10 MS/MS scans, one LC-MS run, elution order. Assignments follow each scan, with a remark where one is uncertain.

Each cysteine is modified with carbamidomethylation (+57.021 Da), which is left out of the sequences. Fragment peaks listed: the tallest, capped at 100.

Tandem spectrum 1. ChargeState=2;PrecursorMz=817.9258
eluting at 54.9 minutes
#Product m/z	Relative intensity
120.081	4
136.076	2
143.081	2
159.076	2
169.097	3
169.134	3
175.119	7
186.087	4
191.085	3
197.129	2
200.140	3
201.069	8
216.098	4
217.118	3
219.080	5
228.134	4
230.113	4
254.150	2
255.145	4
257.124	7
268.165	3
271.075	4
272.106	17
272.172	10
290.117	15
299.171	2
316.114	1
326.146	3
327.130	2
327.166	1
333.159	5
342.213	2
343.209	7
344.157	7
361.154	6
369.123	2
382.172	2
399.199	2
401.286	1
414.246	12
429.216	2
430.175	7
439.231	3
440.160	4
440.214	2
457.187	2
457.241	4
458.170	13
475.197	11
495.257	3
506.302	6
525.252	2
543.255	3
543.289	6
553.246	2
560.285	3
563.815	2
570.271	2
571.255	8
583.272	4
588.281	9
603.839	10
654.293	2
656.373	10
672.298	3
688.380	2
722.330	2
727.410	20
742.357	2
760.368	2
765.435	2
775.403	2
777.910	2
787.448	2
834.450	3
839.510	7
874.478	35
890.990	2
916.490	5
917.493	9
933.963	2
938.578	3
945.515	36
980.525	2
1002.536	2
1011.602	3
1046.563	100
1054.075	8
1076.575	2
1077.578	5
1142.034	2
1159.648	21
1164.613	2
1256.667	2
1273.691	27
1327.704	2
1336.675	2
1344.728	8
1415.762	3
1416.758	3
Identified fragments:
175.119,y1 +R
272.172,y2 +P
343.209,y3 +A
414.246,y4 +A
543.289,y5 +E
656.373,y6 +L
727.410,y7 +A
874.478,y8 +F
945.515,y9 +A
1046.563,y10 +T
1159.648,y11 +I
1273.691,y12 +N
1344.728,y13 +A
1415.762,y14 +A
219.080,b2 +MS
290.117,b3 +A
361.154,b4 +A
475.197,b5 +N
588.281,b6 +I
760.368,b8 +TA
255.145,y2-NH3
1256.667,y12-NH3
1327.704,y13-NH3
201.069,b2-H2O
272.106,b3-H2O
457.187,b5-H2O
458.170,b5-NH3
570.271,b6-H2O
571.255,b6-NH3
672.298,b7-NH3
742.357,b8-H2O
191.085,a2
333.159,a4
560.285,a6
143.081,AA internal
159.076,SA internal
169.097,AP internal
186.087,AN internal
200.140,NI-CO internal
228.134,NI internal
230.113,SAA internal
257.124,AAN internal
299.171,ANI internal
344.157,SAAN internal
120.081,F immonium
1416.758,y14+i
Candidate: MSAANITAFALEAAPR picked at isotope +1 [firm, 99%]
Share of listed intensity explained: 74% | Neutral mass: 1633.837 Da (M+1 peak)

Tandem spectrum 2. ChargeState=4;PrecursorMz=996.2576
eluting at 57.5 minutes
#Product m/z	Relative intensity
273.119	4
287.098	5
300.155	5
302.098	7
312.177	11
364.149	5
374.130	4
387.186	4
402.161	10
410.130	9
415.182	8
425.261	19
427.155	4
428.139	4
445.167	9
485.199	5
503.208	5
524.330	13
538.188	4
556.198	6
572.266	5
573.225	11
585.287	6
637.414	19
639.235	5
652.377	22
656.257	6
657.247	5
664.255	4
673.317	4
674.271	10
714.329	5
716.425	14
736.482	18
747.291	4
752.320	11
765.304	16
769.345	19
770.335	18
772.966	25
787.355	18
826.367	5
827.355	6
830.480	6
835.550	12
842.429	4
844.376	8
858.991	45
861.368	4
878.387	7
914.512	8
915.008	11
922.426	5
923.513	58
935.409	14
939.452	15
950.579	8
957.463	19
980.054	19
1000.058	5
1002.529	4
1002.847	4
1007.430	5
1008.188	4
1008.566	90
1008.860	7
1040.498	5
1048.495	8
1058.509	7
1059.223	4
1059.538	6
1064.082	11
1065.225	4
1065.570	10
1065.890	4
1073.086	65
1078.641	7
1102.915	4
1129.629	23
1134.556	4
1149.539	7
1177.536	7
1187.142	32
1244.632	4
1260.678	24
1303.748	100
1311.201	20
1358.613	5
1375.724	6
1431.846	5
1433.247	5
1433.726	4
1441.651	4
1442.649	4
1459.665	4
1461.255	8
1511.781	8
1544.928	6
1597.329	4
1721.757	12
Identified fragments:
312.177,y2 +HR
425.261,y3 +I
524.330,y4 +V
637.414,y5 +L
736.482,y6 +V
835.550,y7 +V
950.579,y8 +D
1078.641,y9 +Q
1303.748,y11 +PQ
652.377,y11²⁺
1431.846,y12 +K
716.425,y12²⁺
1544.928,y13 +L
772.966,y13²⁺
830.480,y14²⁺ +D
858.991,y15²⁺ +G
923.513,y16²⁺ +E
980.054,y17²⁺ +I
1008.566,y18²⁺ +G
1073.086,y19²⁺ +E
1129.629,y20²⁺ +I
1187.142,y21²⁺ +D
1260.678,y22²⁺ +F
1311.201,y23²⁺ +T
1375.724,y24²⁺ +E
1461.255,y26²⁺ +GN
1511.781,y27²⁺ +T
1008.188,y27³⁺
287.098,b3 +GND
374.130,b4 +S
445.167,b5 +A
573.225,b6 +Q
674.271,b7 +T
787.355,b8 +L
844.376,b9 +G
957.463,b10 +I
1058.509,b11 +T
1358.613,b14 +GNE
1459.665,b15 +T
1721.757,b17 +FD
914.512,y16-H2O²⁺
915.008,y16-NH3²⁺
1000.058,y18-NH3²⁺
1064.082,y19-H2O²⁺
427.155,b5-H2O
428.139,b5-NH3
556.198,b6-NH3
656.257,b7-H2O
657.247,b7-NH3
769.345,b8-H2O
770.335,b8-NH3
826.367,b9-H2O
827.355,b9-NH3
939.452,b10-H2O
1040.498,b11-H2O
1441.651,b15-H2O
1442.649,b15-NH3
273.119,TGN internal
300.155,IEG internal
302.098,EGD internal
364.149,TFD internal
402.161,DSAQ internal
415.182,DIEG internal
Candidate: GNDSAQTLGITGNETFDIEGIEGDLKPQQDVVLVIHR picked at isotope +3 [firm, 99%]
Share of listed intensity explained: 82% | Source protein: Aconitate hydratase (acnA, Q0K8F1) | Organism: Cupriavidus necator | Neutral mass: 3981.001 Da (M+3 peak)

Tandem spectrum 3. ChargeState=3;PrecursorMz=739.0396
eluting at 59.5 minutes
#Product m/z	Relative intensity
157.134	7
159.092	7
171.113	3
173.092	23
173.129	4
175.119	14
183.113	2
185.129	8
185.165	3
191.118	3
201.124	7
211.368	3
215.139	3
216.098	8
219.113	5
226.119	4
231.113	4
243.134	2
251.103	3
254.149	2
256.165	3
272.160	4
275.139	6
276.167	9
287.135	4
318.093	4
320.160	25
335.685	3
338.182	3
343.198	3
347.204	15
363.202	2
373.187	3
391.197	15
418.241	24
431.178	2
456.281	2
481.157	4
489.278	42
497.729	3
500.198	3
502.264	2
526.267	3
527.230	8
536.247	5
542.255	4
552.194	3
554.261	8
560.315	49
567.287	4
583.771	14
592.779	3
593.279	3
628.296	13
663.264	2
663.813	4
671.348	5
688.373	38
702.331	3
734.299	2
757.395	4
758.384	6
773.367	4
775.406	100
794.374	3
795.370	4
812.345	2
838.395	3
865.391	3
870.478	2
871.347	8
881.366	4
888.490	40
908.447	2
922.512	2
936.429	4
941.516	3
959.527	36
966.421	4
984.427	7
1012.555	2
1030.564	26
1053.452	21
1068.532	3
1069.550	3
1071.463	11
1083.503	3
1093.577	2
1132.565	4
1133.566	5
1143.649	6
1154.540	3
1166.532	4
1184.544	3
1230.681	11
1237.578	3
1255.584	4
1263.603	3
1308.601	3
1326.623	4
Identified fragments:
175.119,y1 +R
276.167,y2 +T
347.204,y3 +A
418.241,y4 +A
489.278,y5 +A
560.315,y6 +A
688.373,y7 +Q
775.406,y8 +S
888.490,y9 +L
959.527,y10 +A
1030.564,y11 +A
1143.649,y12 +L
1230.681,y13 +S
173.092,b2 +TA
320.160,b3 +F
391.197,b4 +A
554.261,b5 +Y
871.347,b8 +SDD
984.427,b9 +I
1071.463,b10 +S
1184.544,b11 +L
1255.584,b12 +A
1326.623,b13 +A
671.348,y7-NH3
335.685,y7-H2O²⁺
757.395,y8-H2O
758.384,y8-NH3
870.478,y9-H2O
941.516,y10-H2O
1012.555,y11-H2O
373.187,b4-H2O
536.247,b5-H2O
966.421,b9-H2O
1053.452,b10-H2O
1166.532,b11-H2O
1237.578,b12-H2O
1308.601,b13-H2O
363.202,a4
526.267,a5
157.134,LA-CO internal
173.129,IS-CO internal
183.113,IS-H2O internal
185.129,LA internal
191.118,AF-CO internal
201.124,IS internal
216.098,SQ internal
219.113,AF internal
251.103,YS internal
254.149,SLA-H2O internal
256.165,LAA internal
272.160,SLA internal
287.135,SQA internal
318.093,SDD internal
343.198,SLAA internal
431.178,SDDI internal
481.157,YSDD internal
Candidate: TAFAYSDDISLAALSQAAAATR picked at isotope +1 [firm, 99%]
Share of listed intensity explained: 80% | Source protein: Metalloprotease TldD (tldD, Q0KCK6) | Organism: Cupriavidus necator | Neutral mass: 2214.097 Da (M+1 peak)

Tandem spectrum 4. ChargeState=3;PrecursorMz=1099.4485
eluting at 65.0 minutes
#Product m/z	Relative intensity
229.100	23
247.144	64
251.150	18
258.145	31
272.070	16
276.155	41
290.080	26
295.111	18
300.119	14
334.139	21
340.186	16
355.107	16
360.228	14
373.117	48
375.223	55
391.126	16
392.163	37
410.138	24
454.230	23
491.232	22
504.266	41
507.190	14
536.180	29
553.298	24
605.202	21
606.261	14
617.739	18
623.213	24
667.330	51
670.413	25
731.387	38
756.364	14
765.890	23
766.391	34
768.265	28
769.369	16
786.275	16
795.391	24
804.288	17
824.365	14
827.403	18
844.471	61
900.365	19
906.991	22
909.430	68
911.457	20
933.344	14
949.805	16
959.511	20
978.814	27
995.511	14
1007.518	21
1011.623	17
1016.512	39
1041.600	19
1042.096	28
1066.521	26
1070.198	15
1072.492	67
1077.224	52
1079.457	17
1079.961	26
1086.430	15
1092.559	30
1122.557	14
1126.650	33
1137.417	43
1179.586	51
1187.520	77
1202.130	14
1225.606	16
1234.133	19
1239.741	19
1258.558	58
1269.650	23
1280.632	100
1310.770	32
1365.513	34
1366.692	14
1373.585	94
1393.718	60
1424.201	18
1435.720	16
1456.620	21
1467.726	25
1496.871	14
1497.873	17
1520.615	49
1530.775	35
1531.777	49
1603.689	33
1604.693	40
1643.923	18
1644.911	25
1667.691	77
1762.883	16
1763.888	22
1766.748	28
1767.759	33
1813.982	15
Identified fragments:
276.155,y2 +EK
375.223,y3 +V
504.266,y4 +E
667.330,y5 +Y
795.391,y6 +Q
909.430,y7 +N
1072.492,y8 +Y
1187.520,y9 +D
1258.558,y10 +A
1373.585,y11 +D
1520.615,y12 +M[+15.9949]
1667.691,y13 +F
1766.748,y14 +V
1079.457,y17²⁺ +PMY
290.080,b2 +EC
391.126,b3 +T
804.288,b6 +YSY
1137.417,b9 +FAD
1365.513,b11 +PM
258.145,y2-H2O
1456.620,y12-CH4SO
1603.689,y13-CH4SO
272.070,b2-H2O
373.117,b3-H2O
536.180,b4-H2O
623.213,b5-H2O
786.275,b6-H2O
933.344,b7-H2O
334.139,FAD internal
392.163,PMY internal
410.138,FM[+15.9949]D internal
491.232,PMYV internal
507.190,DPMY internal
1079.961,y17²⁺+i
1604.693,y13-CH4SO+i
1767.759,y14+i
Candidate: ECTYSYFADPMYVFM[+15.9949]DADYNQYEVEK picked at isotope +2 [firm, 99%]
Share of listed intensity explained: 45% | Source protein: Elongation factor P (efp, Q0K8N9) | Organism: Cupriavidus necator | Neutral mass: 3295.324 Da (M+2 peak)

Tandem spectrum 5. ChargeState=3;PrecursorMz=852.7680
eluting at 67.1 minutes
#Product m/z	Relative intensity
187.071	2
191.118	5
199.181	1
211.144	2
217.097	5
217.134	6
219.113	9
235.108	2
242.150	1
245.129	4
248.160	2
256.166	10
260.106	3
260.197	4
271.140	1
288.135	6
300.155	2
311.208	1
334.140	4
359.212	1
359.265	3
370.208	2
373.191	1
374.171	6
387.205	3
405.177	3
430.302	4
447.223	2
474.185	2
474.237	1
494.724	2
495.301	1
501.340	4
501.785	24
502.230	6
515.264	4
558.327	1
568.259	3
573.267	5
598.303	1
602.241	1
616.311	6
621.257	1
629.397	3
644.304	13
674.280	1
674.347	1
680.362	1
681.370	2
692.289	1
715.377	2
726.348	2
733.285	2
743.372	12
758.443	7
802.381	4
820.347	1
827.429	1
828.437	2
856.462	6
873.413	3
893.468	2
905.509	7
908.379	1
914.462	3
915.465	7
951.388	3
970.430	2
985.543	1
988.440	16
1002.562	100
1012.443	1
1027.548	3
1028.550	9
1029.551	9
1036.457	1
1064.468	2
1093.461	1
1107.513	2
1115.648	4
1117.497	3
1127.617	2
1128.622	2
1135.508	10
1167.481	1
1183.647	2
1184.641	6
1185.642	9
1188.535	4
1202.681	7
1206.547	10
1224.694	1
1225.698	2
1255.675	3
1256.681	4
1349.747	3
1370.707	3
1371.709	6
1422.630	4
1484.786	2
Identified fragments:
260.197,y2 +LK
359.265,y3 +V
430.302,y4 +A
501.340,y5 +A
629.397,y6 +Q
758.443,y7 +E
905.509,y8 +F
1002.562,y9 +P
501.785,y9²⁺
1115.648,y10 +I
558.327,y10²⁺
1202.681,y11 +S
1349.747,y12 +F
256.166,b3 +AAI
387.205,b4 +M
515.264,b5 +Q
616.311,b6 +T
802.381,b8 +GE
873.413,b9 +A
988.440,b10 +D
1135.508,b11 +F
1206.547,b12 +A
985.543,y9-NH3
1185.642,y11-NH3
598.303,b6-H2O
970.430,b10-H2O
1117.497,b11-H2O
1188.535,b12-H2O
1422.630,b14-H2O
359.212,a4
1107.513,a11
187.071,GE internal
191.118,FA-CO internal
211.144,IP internal
217.097,FS-H2O internal
217.134,PF-CO internal
219.113,FA internal
235.108,FS internal
242.150,AAV internal
245.129,PF internal
260.106,MQ internal
271.140,QAA internal
334.140,ADF internal
370.208,QAAV internal
373.191,IMQ internal
374.171,PFE internal
405.177,FEQ internal
474.237,IMQT internal
502.230,PFEQ internal
573.267,PFEQA internal
644.304,PFEQAA internal
Candidate: AAIMQTGEADFAFSIPFEQAAVLK picked at isotope +1 [firm, 99%]
Share of listed intensity explained: 72% | Neutral mass: 2555.282 Da (M+1 peak)

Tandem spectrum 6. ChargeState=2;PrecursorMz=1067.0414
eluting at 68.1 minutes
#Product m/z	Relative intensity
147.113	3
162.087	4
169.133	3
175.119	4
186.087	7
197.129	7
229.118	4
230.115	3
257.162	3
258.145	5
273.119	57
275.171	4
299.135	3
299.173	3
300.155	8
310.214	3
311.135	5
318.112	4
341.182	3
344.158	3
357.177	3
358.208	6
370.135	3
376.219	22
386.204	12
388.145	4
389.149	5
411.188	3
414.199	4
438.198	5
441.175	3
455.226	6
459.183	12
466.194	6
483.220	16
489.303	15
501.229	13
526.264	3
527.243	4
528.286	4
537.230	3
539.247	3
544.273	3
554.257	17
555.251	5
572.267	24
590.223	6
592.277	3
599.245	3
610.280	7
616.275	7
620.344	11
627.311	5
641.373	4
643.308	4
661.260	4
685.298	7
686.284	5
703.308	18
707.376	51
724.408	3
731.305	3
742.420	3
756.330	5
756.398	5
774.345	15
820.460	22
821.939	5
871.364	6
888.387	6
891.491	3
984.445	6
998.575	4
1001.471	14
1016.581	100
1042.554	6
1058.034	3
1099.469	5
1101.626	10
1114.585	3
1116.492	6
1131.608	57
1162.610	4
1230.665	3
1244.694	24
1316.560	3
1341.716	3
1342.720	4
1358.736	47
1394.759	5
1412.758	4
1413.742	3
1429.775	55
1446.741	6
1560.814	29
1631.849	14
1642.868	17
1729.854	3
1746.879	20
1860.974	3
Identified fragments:
147.113,y1 +K
275.171,y2 +Q
376.219,y3 +T
489.303,y4 +L
620.344,y5 +M
707.376,y6 +S
820.460,y7 +I
1016.581,y9 +PV
1131.608,y10 +D
1244.694,y11 +L
1358.736,y12 +N
1429.775,y13 +A
1560.814,y14 +M
1631.849,y15 +A
1746.879,y16 +D
273.119,b3 +SGQ
386.204,b4 +I
501.229,b5 +D
572.267,b6 +A
703.308,b7 +M
774.345,b8 +A
888.387,b9 +N
1001.471,b10 +L
1116.492,b11 +D
257.162,y2-H2O
258.145,y2-NH3
358.208,y3-H2O
998.575,y9-H2O
1114.585,y10-NH3
1341.716,y12-NH3
1412.758,y13-NH3
1729.854,y16-NH3
483.220,b5-H2O
554.257,b6-H2O
685.298,b7-H2O
686.284,b7-NH3
756.330,b8-H2O
871.364,b9-NH3
984.445,b10-NH3
1099.469,b11-NH3
544.273,a6
1058.034,parent-NH3²⁺
169.133,PV-CO internal
186.087,GQ internal
197.129,PV internal
229.118,ID internal
230.115,TQ internal
299.173,GQI internal
300.155,IDA internal
310.214,PVI internal
318.112,DAM internal
357.177,QID internal
389.149,DAMA internal
414.199,GQID internal
528.286,PVISM internal
641.373,PVISML internal
1342.720,y12-NH3+i
Candidate: SGQIDAMANLDPVISMLTQK picked at isotope +1 [firm, 99%]
Share of listed intensity explained: 80% | Source protein: ABC-type transporter, periplasmic component (H16_A2383, Q0K943) | Organism: Cupriavidus necator | Neutral mass: 2132.068 Da (M+1 peak)

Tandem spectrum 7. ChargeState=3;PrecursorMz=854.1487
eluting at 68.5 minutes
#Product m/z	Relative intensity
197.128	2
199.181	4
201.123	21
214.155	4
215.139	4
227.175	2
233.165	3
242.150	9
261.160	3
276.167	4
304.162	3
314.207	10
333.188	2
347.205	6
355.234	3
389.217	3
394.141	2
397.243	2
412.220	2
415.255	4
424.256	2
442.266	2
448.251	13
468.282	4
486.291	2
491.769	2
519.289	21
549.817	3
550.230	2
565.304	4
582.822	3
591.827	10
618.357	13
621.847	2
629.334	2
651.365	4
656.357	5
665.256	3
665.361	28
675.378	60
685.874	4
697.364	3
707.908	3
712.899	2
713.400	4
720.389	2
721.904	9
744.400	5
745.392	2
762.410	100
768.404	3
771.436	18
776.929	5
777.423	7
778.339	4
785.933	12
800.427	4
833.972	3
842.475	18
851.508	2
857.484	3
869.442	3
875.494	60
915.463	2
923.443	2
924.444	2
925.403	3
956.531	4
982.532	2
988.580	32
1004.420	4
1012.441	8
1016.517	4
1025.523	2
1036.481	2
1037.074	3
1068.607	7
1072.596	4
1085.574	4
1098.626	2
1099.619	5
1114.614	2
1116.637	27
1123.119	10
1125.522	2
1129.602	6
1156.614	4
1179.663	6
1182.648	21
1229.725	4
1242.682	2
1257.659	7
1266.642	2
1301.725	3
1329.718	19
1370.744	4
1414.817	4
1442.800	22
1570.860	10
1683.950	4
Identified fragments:
276.167,y2 +TR
347.205,y3 +A
448.251,y4 +T
519.289,y5 +A
618.357,y6 +V
675.378,y7 +G
762.410,y8 +S
875.494,y9 +L
988.580,y10 +L
1116.637,y11 +Q
1229.725,y12 +L
1037.074,y19²⁺
1072.596,y20²⁺ +A
1123.119,y21²⁺ +T
1179.663,y22²⁺ +L
201.123,b2 +SL
314.207,b3 +L
415.255,b4 +T
486.291,b5 +A
771.436,b7 +ER
1068.607,b10 +PSL
1182.648,b11 +N
591.827,b11²⁺
1329.718,b12 +F
665.361,b12²⁺
1442.800,b13 +L
721.904,b13²⁺
1570.860,b14 +Q
785.933,b14²⁺
1683.950,b15 +L
842.475,b15²⁺
744.400,y8-H2O
857.484,y9-H2O
1098.626,y11-H2O
1099.619,y11-NH3
549.817,y11-H2O²⁺
1114.614,y21-NH3²⁺
397.243,b4-H2O
468.282,b5-H2O
582.822,b11-H2O²⁺
656.357,b12-H2O²⁺
712.899,b13-H2O²⁺
776.929,b14-H2O²⁺
777.423,b14-NH3²⁺
1301.725,a12
197.128,LT-H2O internal
199.181,LL-CO internal
214.155,LQ-CO internal
215.139,LT internal
227.175,LL internal
233.165,FL-CO internal
242.150,LQ internal
261.160,FL internal
355.234,LQL internal
389.217,FLQ internal
412.220,PSLN internal
442.266,QLLS internal
713.400,b13-H2O²⁺+i
Candidate: SLLTAERPSLNFLQLLSGVATATR picked at isotope +2 [firm, 99%]
Share of listed intensity explained: 84% | Source protein: Probable nicotinate-nucleotide pyrophosphorylase [carboxylating] (nadC, Q0K7A9) | Organism: Cupriavidus necator | Neutral mass: 2559.424 Da (M+2 peak)

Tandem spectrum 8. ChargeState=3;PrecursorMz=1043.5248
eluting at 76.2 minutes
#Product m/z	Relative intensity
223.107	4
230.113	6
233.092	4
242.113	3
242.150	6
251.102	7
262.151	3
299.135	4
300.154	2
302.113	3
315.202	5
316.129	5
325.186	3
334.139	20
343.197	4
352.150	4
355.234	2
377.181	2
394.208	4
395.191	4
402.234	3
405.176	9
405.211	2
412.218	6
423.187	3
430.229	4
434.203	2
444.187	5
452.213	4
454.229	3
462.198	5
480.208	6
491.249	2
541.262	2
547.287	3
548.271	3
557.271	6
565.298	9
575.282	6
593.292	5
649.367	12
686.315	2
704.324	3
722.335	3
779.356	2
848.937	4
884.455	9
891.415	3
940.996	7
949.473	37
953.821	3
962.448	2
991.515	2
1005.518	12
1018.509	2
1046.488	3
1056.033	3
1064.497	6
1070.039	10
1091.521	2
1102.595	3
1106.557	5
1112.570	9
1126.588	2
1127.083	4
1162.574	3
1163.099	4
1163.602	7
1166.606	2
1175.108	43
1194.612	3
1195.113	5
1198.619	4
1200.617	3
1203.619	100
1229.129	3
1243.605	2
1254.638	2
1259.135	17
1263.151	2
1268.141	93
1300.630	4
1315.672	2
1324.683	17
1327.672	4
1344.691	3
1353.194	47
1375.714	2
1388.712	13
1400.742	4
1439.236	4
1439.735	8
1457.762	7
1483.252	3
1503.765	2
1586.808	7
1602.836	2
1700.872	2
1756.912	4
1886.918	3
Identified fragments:
649.367,y5
325.186,y5²⁺
949.473,y8 +GQD
1064.497,y9 +N[+0.9840]
848.937,y14²⁺
884.455,y15²⁺ +A
940.996,y16²⁺ +I
1005.518,y17²⁺ +E
1070.039,y18²⁺ +E
1126.588,y19²⁺ +L
1175.108,y20²⁺ +P
1203.619,y21²⁺ +G
1268.141,y22²⁺ +E
1324.683,y23²⁺ +I
1353.194,y24²⁺ +G
1388.712,y25²⁺ +A
1439.236,y26²⁺ +T
251.102,b2 +YS
352.150,b3 +T
423.187,b4 +A
480.208,b5 +G
593.292,b6 +I
722.335,b7 +E
779.356,b8 +G
434.203,y3-NH3
1046.488,y9-H2O
1315.672,y11-H2O
1194.612,y21-H2O²⁺
1195.113,y21-NH3²⁺
1259.135,y22-H2O²⁺
233.092,b2-H2O
334.139,b3-H2O
405.176,b4-H2O
462.198,b5-H2O
575.282,b6-H2O
704.324,b7-H2O
223.107,a2
395.191,a4
452.213,a5
565.298,a6
230.113,TAG internal
242.150,AGI internal
300.154,GIE internal
343.197,TAGI internal
1127.083,y19²⁺+i
1439.735,y26²⁺+i
Candidate: YSTAGIEGPLEEIASYILRN[+0.9840]GQDVVFER picked at isotope +1 [good, 90%]
Share of listed intensity explained: 76% | Source protein: NAD kinase (nadK, Q0KCJ8) | Organism: Cupriavidus necator | Neutral mass: 3127.553 Da (M+1 peak)

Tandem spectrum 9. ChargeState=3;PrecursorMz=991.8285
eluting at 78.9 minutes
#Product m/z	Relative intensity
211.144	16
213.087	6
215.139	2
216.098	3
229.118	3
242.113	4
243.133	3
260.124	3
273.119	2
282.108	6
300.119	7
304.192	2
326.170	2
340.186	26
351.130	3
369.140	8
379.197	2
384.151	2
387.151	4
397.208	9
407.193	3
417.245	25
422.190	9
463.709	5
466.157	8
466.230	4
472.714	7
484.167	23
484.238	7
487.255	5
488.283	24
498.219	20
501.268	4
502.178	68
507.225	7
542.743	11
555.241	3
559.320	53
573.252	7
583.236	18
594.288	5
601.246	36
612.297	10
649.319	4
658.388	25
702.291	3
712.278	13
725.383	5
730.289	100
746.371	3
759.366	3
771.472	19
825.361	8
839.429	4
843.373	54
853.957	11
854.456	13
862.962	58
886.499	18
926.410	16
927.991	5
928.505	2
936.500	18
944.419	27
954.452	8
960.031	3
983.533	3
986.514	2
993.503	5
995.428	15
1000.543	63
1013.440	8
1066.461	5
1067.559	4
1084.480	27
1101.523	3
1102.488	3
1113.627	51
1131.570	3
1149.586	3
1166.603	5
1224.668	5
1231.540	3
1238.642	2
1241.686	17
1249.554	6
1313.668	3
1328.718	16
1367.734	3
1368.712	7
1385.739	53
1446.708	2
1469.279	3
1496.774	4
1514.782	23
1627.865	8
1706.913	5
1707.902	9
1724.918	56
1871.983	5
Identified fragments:
417.245,y3 +LER
488.283,y4 +A
559.320,y5 +A
658.388,y6 +V
771.472,y7 +L
886.499,y8 +D
1000.543,y9 +N
1113.627,y10 +L
1241.686,y11 +Q
1328.718,y12 +S
1385.739,y13 +G
1514.782,y14 +E
1627.865,y15 +L
1724.918,y16 +P
862.962,y16²⁺
1871.983,y17 +F
936.500,y17²⁺
213.087,b2 +[+26.0157]-EG
300.119,b3 +S
387.151,b4 +S
502.178,b5 +D
601.246,b6 +V
730.289,b7 +E
843.373,b8 +I
944.419,b9 +T
1102.488,b11 +SA
1249.554,b12 +F
1224.668,y11-NH3
1367.734,y13-H2O
1368.712,y13-NH3
1496.774,y14-H2O
1706.913,y16-H2O
1707.902,y16-NH3
853.957,y16-H2O²⁺
854.456,y16-NH3²⁺
927.991,y17-NH3²⁺
282.108,b3-H2O
369.140,b4-H2O
484.167,b5-H2O
583.236,b6-H2O
712.278,b7-H2O
825.361,b8-H2O
926.410,b9-H2O
1013.440,b10-H2O
1084.480,b11-H2O
1231.540,b12-H2O
573.252,a6
702.291,a7
211.144,PL internal
215.139,IT internal
216.098,SQ internal
229.118,VE internal
242.113,TSA-H2O internal
243.133,EI internal
260.124,TSA internal
273.119,GSQ internal
340.186,PLE internal
397.208,PLEG internal
407.193,TSAF internal
484.238,PLEGS internal
487.255,FPLE internal
612.297,PLEGSQ internal
Candidate: [+26.0157]-EGSSDVEITSAFPLEGSQLNDLVAALER [good, 90%]
Precursor error: +0.7 ppm | Share of listed intensity explained: 86% | Source protein: ATP synthase subunit delta (atpH, Q0K5M4) | Organism: Cupriavidus necator | Neutral mass: 2972.464 Da

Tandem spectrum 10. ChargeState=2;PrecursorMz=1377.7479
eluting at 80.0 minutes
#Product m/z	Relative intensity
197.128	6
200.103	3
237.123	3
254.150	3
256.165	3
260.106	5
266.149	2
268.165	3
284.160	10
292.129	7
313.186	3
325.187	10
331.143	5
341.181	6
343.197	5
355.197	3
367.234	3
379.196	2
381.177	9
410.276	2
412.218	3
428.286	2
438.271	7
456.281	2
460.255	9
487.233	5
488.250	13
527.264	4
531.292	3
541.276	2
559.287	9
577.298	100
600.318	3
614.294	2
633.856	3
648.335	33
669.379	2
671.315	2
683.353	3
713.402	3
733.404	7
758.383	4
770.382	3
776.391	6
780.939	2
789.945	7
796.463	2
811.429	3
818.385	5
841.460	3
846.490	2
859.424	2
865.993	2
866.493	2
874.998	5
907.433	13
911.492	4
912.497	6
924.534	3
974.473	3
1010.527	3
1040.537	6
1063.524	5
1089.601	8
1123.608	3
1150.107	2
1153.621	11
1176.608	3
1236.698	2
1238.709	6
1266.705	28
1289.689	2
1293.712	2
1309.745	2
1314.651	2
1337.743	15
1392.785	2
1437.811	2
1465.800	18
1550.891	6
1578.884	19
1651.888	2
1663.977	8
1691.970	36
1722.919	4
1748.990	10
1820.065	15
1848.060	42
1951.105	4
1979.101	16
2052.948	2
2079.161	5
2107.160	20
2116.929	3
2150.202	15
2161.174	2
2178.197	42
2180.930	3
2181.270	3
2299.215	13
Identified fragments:
237.123,y2 +FA
381.177,y4 +SG
577.298,y6 +PV
648.335,y7 +A
776.391,y8 +Q
907.433,y9 +M
1063.524,y11 +GV
1176.608,y12 +L
1289.689,y13 +L
2299.215,y22
1150.107,y22²⁺
256.165,b3 +ALA
343.197,b4 +S
456.281,b5 +I
796.463,b8 +PSR
911.492,b9 +D
1040.537,b10 +E
1153.621,b11 +L
1266.705,b12 +I
1337.743,b13 +A
669.379,b13²⁺
1465.800,b14 +Q
733.404,b14²⁺
1578.884,b15 +L
789.945,b15²⁺
1691.970,b16 +L
846.490,b16²⁺
1748.990,b17 +G
874.998,b17²⁺
1848.060,b18 +V
924.534,b18²⁺
1979.101,b19 +M
2107.160,b20 +Q
2178.197,b21 +A
1089.601,b21²⁺
559.287,y6-H2O
758.383,y8-H2O
325.187,b4-H2O
438.271,b5-H2O
780.939,b15-H2O²⁺
865.993,b17-H2O²⁺
866.493,b17-NH3²⁺
2161.174,b21-NH3
428.286,a5
1238.709,a12
1309.745,a13
1437.811,a14
1550.891,a15
1663.977,a16
1820.065,a18
1951.105,a19
2079.161,a20
2150.202,a21
197.128,PV internal
200.103,AQ internal
260.106,MQ internal
266.149,PVS-H2O internal
268.165,APV internal
284.160,PVS internal
292.129,SGF internal
313.186,IAQ internal
331.143,MQA internal
341.181,PVSG internal
355.197,APVS internal
488.250,PVSGF internal
Candidate: ALASIPSRDELIAQLLGVMQAPVSGFA [tentative, 50%]; ALASIPSRDELLAQLLGVMQAPVSGFA [tentative, 50%]
The I/L forms fit the peaks equally well.
Neutral mass: 2753.481 Da

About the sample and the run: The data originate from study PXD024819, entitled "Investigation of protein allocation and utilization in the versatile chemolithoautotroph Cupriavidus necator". The sample derives from Cupriavidus necator H16. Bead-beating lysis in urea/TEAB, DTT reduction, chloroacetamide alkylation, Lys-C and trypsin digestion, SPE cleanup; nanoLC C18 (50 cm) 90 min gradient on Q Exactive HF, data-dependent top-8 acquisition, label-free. Proteolysis was carried out with trypsin. These are HCD spectra acquired on Q Exactive HF.